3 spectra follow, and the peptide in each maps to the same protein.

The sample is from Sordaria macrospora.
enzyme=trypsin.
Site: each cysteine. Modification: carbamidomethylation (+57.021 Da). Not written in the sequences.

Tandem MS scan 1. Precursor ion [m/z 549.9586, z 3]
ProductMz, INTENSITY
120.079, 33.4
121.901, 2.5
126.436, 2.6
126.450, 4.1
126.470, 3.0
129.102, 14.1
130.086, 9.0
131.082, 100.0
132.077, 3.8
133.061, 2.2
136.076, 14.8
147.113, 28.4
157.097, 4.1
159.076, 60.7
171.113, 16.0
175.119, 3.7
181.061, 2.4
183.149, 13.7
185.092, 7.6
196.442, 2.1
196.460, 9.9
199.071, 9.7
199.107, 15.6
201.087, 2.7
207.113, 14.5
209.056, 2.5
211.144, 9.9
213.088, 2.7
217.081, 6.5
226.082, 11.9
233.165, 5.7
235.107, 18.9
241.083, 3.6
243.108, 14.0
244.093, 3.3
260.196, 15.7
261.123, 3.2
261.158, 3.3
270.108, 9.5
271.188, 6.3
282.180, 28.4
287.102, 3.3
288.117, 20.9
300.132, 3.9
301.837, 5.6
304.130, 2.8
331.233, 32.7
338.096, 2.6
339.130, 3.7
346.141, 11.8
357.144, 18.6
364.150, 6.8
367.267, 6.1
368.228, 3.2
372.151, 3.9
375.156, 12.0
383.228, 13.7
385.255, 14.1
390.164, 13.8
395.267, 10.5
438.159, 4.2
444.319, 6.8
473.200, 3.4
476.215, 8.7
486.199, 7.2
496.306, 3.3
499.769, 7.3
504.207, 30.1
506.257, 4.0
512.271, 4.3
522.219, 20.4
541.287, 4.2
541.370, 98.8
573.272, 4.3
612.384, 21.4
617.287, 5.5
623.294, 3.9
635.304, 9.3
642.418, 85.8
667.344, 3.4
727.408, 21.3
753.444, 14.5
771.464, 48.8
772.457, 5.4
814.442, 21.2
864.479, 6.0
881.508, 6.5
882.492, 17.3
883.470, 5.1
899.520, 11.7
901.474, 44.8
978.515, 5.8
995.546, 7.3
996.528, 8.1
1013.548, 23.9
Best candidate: SAESFINQETPIALK [very strong, 99%]
Explained peaks: 147.113 -> y1 | 260.196 -> y2 | 331.233 -> y3 | 444.319 -> y4 | 541.370 -> y5 | 271.188 -> y5 2+ | 642.418 -> y6 | 771.464 -> y7 | 899.520 -> y8 | 159.076 -> b2 | 288.117 -> b3 | 522.219 -> b5 | 635.304 -> b6 | 129.102 -> y1-H2O | 130.086 -> y1-NH3 | 753.444 -> y7-H2O | 881.508 -> y8-H2O | 882.492 -> y8-NH3 | 995.546 -> y9-H2O | 996.528 -> y9-NH3 | 270.108 -> b3-H2O | 357.144 -> b4-H2O | 504.207 -> b5-H2O | 617.287 -> b6-H2O | 131.082 -> a2 | 171.113 -> TP-CO internal | 183.149 -> PI-CO internal | 199.071 -> ES-H2O internal | 199.107 -> TP internal | 201.087 -> AE internal | 207.113 -> SF-CO internal | 211.144 -> PI internal | 217.081 -> ES internal | 233.165 -> FI-CO internal | 235.107 -> SF internal | 243.108 -> NQ internal | 261.158 -> FI internal | 282.180 -> PIA internal | 346.141 -> ESF-H2O internal | 364.150 -> ESF internal | 372.151 -> NQE internal | 383.228 -> TPIA internal | 395.267 -> PIAL internal | 473.200 -> NQET internal | 120.079 -> immonium F

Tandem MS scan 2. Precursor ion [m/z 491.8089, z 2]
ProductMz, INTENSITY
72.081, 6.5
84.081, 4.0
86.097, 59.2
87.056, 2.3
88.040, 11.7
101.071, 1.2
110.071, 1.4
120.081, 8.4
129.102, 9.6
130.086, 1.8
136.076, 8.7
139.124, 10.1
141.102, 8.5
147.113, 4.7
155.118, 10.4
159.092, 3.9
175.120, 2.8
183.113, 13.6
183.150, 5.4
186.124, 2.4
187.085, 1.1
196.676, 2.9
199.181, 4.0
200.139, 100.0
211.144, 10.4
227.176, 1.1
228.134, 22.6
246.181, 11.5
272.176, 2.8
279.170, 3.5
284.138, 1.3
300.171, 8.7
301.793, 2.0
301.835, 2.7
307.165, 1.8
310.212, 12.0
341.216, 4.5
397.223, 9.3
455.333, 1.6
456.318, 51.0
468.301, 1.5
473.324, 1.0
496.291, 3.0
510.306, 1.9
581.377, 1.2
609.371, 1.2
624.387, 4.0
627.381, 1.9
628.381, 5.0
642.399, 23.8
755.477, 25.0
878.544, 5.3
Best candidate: NIIWPIVK [very strong, 99%]
Explained peaks: 147.113 -> y1 | 246.181 -> y2 | 456.318 -> y4 | 642.399 -> y5 | 755.477 -> y6 | 228.134 -> b2 | 341.216 -> b3 | 129.102 -> y1-H2O | 130.086 -> y1-NH3 | 87.056 -> a1 | 200.139 -> a2 | 183.150 -> PI-CO internal | 199.181 -> II-CO internal | 211.144 -> PI internal | 227.176 -> II internal | 272.176 -> IW-CO internal | 284.138 -> WP internal | 300.171 -> IW internal | 310.212 -> PIV internal | 397.223 -> IWP internal | 496.291 -> WPIV internal | 510.306 -> IIWP internal | 72.081 -> immonium V | 84.081 -> immonium K-NH3 | 86.097 -> immonium L/I | 159.092 -> immonium W

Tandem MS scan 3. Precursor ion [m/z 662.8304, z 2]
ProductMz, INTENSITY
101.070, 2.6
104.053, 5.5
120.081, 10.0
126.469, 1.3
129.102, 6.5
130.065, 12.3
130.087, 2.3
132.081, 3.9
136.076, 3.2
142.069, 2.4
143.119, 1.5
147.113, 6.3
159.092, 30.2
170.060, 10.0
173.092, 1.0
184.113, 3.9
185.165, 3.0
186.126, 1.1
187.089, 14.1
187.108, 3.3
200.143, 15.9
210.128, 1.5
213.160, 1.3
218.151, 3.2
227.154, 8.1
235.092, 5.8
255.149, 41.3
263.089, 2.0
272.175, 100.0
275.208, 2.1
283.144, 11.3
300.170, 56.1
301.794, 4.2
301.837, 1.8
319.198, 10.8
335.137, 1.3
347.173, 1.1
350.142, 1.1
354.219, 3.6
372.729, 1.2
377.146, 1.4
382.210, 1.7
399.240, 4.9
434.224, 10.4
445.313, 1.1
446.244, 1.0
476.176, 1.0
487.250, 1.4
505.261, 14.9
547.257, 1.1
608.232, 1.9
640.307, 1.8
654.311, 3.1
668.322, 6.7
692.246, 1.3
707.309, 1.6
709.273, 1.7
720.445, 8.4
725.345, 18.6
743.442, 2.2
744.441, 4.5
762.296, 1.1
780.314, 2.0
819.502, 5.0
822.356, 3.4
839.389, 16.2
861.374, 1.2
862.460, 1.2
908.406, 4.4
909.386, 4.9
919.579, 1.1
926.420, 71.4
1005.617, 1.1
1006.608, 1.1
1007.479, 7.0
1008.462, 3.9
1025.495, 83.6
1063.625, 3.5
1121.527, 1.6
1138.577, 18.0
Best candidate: WLVSNGYADTAK [very strong, 99%]
Explained peaks: 147.113 -> y1 | 218.151 -> y2 | 319.198 -> y3 | 434.224 -> y4 | 505.261 -> y5 | 668.322 -> y6 | 725.345 -> y7 | 839.389 -> y8 | 926.420 -> y9 | 1025.495 -> y10 | 1138.577 -> y11 | 300.170 -> b2 | 399.240 -> b3 | 129.102 -> y1-H2O | 130.087 -> y1-NH3 | 487.250 -> y5-H2O | 822.356 -> y8-NH3 | 908.406 -> y9-H2O | 909.386 -> y9-NH3 | 1007.479 -> y10-H2O | 1008.462 -> y10-NH3 | 640.307 -> b6-NH3 | 272.175 -> a2 | 654.311 -> p-NH3 2+ | 173.092 -> TA internal | 185.165 -> LV-CO internal | 187.108 -> VS internal | 213.160 -> LV internal | 335.137 -> NGY internal | 136.076 -> immonium Y | 159.092 -> immonium W

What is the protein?
Glucoamylase (SMACR_06215, A0A8S8ZMJ2).

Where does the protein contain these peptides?
SAESFINQETPIALK (73-87), WLVSNGYADTAK (213-224), NIIWPIVK (225-232).

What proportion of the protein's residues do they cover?
Residues covered: 35; residues in the protein: 663; coverage: 5%.